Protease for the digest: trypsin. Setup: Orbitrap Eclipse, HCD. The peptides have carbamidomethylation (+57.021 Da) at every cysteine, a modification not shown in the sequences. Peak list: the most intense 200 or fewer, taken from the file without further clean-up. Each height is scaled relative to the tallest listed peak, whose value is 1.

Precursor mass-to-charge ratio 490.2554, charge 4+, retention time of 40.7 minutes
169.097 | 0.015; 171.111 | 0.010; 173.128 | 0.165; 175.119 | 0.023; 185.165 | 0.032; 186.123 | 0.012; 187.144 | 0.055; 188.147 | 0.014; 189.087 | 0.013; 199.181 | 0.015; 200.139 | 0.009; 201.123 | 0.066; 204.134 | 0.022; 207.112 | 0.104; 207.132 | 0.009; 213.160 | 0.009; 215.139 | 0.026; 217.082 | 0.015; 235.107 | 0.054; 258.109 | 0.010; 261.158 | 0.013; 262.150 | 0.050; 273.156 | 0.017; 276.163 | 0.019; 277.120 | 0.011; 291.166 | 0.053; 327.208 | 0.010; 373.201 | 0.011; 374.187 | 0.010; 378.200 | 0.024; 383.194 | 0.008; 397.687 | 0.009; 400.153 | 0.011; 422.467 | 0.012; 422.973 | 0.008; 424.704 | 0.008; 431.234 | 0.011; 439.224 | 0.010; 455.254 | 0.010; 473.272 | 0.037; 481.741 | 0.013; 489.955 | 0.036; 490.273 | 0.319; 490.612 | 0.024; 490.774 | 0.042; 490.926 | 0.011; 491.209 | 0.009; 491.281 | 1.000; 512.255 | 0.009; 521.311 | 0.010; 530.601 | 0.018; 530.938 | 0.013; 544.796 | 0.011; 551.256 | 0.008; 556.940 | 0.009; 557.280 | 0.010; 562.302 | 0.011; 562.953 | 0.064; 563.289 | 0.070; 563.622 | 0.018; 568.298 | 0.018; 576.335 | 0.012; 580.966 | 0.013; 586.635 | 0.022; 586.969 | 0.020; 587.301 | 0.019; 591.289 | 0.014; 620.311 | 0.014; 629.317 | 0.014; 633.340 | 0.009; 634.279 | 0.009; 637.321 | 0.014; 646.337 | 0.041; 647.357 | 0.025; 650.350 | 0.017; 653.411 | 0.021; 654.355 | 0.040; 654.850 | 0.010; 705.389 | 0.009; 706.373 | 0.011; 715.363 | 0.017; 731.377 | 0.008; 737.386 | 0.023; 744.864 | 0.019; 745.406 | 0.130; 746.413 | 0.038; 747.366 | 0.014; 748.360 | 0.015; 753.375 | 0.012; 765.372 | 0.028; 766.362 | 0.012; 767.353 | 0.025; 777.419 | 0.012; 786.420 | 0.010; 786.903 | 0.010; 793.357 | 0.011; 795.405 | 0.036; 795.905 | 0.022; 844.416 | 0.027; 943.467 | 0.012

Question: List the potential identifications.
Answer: SIAPTGHLHTVEFHQQR
Probability correct: 99%

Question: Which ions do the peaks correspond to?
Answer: a2+ at 173.128 | y14+++ iso1 at 563.289 | b2+ at 201.123 | y14+++ at 562.953 | b7-H2O+ at 646.337 | y13++ at 795.405 | y6+ at 844.416 | y1+ at 175.119 | y13++ iso1 at 795.905 | y15+++ at 586.635 | y15+++ iso1 at 586.969 | y12++ at 744.864 | y15+++ iso2 at 587.301 | y4+ at 568.298 | y14+++ iso2 at 563.622 | y13+++ at 530.601 | y5+ at 715.363 | y9++ at 591.289 | y13+++ iso1 at 530.938 | y14++++ at 422.467 | y7+ at 943.467 | b8+ at 777.419 | y3+ at 431.234